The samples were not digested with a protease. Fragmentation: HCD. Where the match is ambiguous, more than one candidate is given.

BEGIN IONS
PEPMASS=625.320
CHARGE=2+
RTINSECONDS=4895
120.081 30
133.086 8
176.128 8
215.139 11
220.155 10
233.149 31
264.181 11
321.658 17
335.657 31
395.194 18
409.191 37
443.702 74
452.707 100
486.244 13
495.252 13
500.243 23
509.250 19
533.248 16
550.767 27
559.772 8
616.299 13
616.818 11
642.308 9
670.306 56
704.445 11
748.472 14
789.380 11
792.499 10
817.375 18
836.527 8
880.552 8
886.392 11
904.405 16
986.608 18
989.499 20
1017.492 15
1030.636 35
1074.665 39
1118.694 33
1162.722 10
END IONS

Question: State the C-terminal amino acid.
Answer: L/I = leucine or isoleucine.

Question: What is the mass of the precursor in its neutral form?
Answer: 1248.625 Da = 2 × (m/z − 1.00728).

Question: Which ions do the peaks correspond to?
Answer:
y2 +TL 233.149
b4 533.248
b5 +H 670.306
b5²⁺ 335.657
b6 +F 817.375
b6²⁺ 409.191
b7 +S 904.405
b7²⁺ 452.707
b8 +L 1017.492
b8²⁺ 509.250
b9²⁺ +T 559.772
y2-H2O 215.139
b7-H2O 886.392
b7-H2O²⁺ 443.702
b8-H2O²⁺ 500.243
b9-H2O²⁺ 550.767
a5 642.308
a6 789.380
a8 989.499
imm(F) 120.081

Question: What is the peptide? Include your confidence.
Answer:
  DRFNHFSLTL: confident, 99%

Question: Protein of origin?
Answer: Glucose-6-phosphate isomerase (GPI, P06744), residues 35 to 44.

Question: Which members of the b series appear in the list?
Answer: b4, b5, b6, b7, b8 and b9.

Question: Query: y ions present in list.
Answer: y2.